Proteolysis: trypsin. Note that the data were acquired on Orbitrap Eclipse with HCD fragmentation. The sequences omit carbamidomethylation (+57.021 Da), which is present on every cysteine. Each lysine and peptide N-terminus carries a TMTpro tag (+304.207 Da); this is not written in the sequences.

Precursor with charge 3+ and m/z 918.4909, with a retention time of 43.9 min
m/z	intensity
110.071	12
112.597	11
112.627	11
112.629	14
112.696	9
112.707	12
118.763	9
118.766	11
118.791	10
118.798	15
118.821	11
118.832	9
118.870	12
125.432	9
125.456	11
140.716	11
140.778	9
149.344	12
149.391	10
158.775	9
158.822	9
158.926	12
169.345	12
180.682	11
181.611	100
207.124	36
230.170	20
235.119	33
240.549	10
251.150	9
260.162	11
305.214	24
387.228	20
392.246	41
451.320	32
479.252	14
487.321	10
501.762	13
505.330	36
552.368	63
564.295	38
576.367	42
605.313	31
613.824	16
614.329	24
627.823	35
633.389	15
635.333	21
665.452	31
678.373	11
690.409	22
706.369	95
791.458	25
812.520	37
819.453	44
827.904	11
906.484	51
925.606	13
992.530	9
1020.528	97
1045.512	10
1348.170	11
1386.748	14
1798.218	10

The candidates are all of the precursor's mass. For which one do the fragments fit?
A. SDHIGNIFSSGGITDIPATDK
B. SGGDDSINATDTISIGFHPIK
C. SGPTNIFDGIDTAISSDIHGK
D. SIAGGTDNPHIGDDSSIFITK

Answer: D

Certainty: secure
Peak identities: 110.071 immonium H | 207.124 internal-PH-CO | 235.119 internal-PH | 251.150 internal-HI | 305.214 cleaved tag | 392.246 b1 | 451.320 y1 | 487.321 b2-H2O | 505.330 b2 | 552.368 y2 | 576.367 b3 | 627.823 b10^2 | 633.389 b4 | 665.452 y3 | 690.409 b5 | 791.458 b6 | 812.520 y4 | 827.904 b14^2 | 906.484 b7 | 925.606 y5 | 992.530 a8 | 1020.528 b8 | 1386.748 y10